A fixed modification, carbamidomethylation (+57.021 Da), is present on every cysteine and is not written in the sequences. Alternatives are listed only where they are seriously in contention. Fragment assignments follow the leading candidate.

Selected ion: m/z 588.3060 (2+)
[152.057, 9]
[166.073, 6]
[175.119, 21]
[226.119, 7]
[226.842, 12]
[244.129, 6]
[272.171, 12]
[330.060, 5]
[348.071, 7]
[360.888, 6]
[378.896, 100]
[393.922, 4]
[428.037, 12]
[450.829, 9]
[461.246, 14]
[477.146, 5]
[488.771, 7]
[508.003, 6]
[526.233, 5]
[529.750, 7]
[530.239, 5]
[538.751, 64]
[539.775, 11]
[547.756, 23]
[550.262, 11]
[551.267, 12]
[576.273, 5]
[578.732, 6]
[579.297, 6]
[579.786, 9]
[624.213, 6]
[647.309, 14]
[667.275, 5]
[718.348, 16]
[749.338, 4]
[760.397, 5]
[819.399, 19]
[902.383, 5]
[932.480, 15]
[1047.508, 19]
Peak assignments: 175.119 = y1; 226.119 = b2-H2O; 244.129 = b2; 461.246 = y4; 576.273 = y5; 579.297 = prec-H2O++; 579.786 = prec-NH3++; 647.309 = y6; 718.348 = y7; 819.399 = y8; 932.480 = y9; 1047.508 = y10
Top hit: KDLTAADGQTR - almost certain
Molecular formula: C47H82N16O19 | Monoisotopic mass: 1174.5942 Da | Precursor error: +2.7 ppm | Explained intensity: 29% | Bonds covered: 8 of 10 | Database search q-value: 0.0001 | From protein: Chaperedoxin (cnoX, P77395) | Taxon: Escherichia coli | Order not fixed by the main ion series: G8-T10

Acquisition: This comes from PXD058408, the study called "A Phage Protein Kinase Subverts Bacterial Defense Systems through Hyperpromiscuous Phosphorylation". Biological source: Escherichia coli. The sample: material: cells. Peptides were generated by digestion with trypsin. Method used for fragmentation: HCD.